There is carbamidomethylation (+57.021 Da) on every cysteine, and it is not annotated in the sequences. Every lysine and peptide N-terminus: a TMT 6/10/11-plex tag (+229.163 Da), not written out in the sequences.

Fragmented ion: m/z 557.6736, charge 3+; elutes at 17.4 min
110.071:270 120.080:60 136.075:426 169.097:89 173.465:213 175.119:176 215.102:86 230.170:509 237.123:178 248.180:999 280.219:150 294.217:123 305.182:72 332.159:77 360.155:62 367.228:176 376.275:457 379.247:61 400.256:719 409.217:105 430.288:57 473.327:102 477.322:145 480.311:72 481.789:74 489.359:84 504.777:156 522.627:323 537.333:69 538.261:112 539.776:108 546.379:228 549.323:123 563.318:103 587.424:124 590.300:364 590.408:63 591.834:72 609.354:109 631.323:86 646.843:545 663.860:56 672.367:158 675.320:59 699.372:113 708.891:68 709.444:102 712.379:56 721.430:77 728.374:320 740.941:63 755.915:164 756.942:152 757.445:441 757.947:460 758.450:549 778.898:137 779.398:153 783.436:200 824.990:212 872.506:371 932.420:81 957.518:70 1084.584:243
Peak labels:
376.275	y_1+
489.359	y_2+
546.379	y_3+
709.444	y_4+
872.506	y_5+
1084.584	y_7+
587.424	b_1+
294.217	b_1++
400.256	b_3++
481.789	b_4++
563.318	b_5++
591.834	b_6++
136.075	Y immonium
230.170	tag ion
Assignment: KPDYYGIK (99%)
Calculated mass: 1670.0012 Da
Backbone bonds with an ion: 6 of 7
From protein: leucine--tRNA ligase (CTHT_0015400, G0S1Z5)
Residues: 445-452
Species: Chaetomium thermophilum
Neutral mass: 1669.999 Da
Order not shown by the fragments: P2-D3

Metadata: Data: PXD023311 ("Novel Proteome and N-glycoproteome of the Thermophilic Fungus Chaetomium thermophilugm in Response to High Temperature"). Organism of origin: Thermochaetoides thermophila. The sample: strain: CGMCC 3.17990; material: mycelium; medium: CCM medium; time: 3 days growth; temperature: 30, 50 and 55 °C mixed in one TMT set; fraction: 10. Cleavage enzyme: trypsin. Note that the data were acquired on Q Exactive Plus with HCD fragmentation.